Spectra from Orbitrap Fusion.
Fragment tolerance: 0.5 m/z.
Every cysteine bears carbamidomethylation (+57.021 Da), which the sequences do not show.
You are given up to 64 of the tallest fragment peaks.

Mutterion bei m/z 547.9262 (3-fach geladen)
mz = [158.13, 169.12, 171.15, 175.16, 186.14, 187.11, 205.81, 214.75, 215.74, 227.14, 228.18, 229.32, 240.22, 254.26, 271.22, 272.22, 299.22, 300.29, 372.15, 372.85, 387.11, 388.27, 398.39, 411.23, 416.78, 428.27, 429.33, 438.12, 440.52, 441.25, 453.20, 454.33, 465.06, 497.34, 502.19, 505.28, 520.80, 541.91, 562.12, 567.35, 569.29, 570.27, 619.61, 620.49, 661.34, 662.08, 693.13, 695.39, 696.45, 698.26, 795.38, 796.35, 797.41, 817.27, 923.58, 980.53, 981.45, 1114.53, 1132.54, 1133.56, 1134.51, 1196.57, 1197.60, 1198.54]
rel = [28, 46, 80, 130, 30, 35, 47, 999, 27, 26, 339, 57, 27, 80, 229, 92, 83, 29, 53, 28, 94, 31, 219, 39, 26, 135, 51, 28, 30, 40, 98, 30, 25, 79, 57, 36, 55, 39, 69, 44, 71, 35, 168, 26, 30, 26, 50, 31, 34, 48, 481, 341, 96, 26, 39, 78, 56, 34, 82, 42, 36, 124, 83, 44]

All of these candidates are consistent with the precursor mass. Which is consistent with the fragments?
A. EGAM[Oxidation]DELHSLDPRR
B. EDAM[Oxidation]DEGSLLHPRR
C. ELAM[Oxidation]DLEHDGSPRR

Selected: A, EGAM[Oxidation]DELHSLDPRR. Number of matched b and y ions: 11 for A, 3 for B and 3 for C.

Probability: 99%
Labelled peaks: 175.16 [y1] | 428.27 [y3] | 214.75 [y3++] | 497.34 [y8++] | 619.61 [y10++] | 693.13 [y11++] | 187.11 [b2] | 158.13 [y1-NH3] | 411.23 [y3-NH3] | 169.12 [b2-H2O] | 387.11 [b4-H2O] | 502.19 [b5-H2O] | 1196.57 [b11-H2O] | 388.27 [b4-H2O M+1] | 429.33 [y3 M+1] | 1197.60 [b11-H2O M+1]